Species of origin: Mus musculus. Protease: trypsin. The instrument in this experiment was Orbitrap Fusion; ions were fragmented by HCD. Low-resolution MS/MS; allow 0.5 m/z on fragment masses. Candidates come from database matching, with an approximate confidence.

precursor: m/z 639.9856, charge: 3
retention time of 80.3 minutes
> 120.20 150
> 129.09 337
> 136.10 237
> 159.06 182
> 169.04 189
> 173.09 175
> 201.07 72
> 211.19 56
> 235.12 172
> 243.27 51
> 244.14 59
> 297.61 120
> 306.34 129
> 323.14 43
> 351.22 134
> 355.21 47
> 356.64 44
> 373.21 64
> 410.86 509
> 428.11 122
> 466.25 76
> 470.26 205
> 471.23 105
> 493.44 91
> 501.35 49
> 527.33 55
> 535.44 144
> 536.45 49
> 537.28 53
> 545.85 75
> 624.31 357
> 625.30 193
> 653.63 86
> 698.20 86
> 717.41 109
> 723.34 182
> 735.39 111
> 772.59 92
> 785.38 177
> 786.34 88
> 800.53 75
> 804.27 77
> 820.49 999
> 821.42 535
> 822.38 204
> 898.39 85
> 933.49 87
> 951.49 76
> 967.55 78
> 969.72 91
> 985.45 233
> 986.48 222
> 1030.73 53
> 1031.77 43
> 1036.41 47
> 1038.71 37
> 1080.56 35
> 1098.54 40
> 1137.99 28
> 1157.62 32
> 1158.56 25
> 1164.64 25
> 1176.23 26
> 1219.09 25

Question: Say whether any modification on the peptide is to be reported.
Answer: Nope.

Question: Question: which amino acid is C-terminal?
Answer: K, lysine.

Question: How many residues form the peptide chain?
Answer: 18 residues long.

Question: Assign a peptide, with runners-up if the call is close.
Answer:
1) SIKDGFSFCIPVSADGFK (very high)

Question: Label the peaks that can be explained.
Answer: 120.20 -> immonium F, 129.09 -> y1-H2O, 173.09 -> a2, 201.07 -> b2, 351.22 -> y3, 410.86 -> y8++, 466.25 -> y4, 493.44 -> b9++, 501.35 -> b5, 537.28 -> y5, 624.31 -> y6, 625.30 -> y6 M+1, 717.41 -> b7-H2O, 723.34 -> y7, 735.39 -> b7, 820.49 -> y8, 821.42 -> y8 M+1, 933.49 -> y9, 985.45 -> b9, 1036.41 -> y10, 1080.56 -> b10-H2O, 1098.54 -> b10

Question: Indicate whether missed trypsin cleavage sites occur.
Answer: 1: after K3.

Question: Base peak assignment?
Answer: At m/z 820.49 the ion is y8, which denotes the last 8 residues (PVSADGFK), charge 1+.

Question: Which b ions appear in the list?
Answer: b2, b5, b7, b9 and b10.